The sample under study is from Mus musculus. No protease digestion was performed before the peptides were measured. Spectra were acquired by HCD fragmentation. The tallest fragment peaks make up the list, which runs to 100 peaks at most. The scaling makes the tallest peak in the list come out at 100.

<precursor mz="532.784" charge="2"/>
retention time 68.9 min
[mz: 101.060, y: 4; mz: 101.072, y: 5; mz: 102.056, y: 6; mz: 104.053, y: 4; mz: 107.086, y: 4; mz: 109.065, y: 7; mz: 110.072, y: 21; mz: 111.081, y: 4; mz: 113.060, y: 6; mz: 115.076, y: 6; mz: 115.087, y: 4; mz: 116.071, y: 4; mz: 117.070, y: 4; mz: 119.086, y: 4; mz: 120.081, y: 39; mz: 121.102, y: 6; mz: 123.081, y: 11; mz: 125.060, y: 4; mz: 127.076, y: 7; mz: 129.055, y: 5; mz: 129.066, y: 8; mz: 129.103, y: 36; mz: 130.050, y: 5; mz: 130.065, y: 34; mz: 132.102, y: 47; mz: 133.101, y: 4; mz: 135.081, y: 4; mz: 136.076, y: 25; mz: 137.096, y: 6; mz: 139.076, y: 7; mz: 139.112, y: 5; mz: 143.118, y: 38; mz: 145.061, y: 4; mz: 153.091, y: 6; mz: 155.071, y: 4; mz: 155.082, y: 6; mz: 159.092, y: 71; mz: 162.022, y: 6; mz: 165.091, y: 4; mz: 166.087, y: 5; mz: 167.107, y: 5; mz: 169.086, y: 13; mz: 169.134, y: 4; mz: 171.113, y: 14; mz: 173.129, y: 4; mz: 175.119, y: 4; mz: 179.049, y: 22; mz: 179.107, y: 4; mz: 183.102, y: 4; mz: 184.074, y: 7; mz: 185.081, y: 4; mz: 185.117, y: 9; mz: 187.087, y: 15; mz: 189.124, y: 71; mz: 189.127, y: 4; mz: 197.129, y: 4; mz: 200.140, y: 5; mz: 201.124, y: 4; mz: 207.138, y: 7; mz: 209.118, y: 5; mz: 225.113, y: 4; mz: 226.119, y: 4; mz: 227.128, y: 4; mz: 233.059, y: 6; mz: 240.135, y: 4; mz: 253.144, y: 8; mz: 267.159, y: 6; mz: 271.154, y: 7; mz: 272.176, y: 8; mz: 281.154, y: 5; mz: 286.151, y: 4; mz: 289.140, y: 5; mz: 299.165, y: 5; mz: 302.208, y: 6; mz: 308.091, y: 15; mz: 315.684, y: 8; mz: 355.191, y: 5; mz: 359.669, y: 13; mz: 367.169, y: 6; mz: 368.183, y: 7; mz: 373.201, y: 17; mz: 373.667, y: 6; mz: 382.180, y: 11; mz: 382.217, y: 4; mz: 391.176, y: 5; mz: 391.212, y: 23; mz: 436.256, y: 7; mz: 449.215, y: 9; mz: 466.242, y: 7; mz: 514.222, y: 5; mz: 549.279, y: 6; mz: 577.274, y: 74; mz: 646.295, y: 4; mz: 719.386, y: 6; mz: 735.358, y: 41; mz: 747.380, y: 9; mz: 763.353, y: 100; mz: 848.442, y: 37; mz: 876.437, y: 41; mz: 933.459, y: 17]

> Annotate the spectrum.
101.07: immonium Q, 102.06: immonium E, 132.10: y1, 136.08: immonium Y, 159.09: immonium W, 171.11: y2-H2O, 189.12: y2, 286.15: b2, 289.14: b4++, 302.21: y3, 373.67: b5-NH3++, 382.18: b5++, 449.22: b3, 549.28: a4, 577.27: b4, 735.36: a5, 763.35: b5, 848.44: a6, 876.44: b6, 933.46: b7

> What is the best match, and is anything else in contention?
REYQWIGL
Est. probability: 99%

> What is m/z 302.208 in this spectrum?
What appears at m/z 302.208 is y3, namely the last 3 residues (IGL), charge 1+.

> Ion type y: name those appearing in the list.
y1, y2 and y3.

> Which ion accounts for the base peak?
Peak at m/z 763.353, assigned b5: the first 5 residues (REYQW), charge 1+.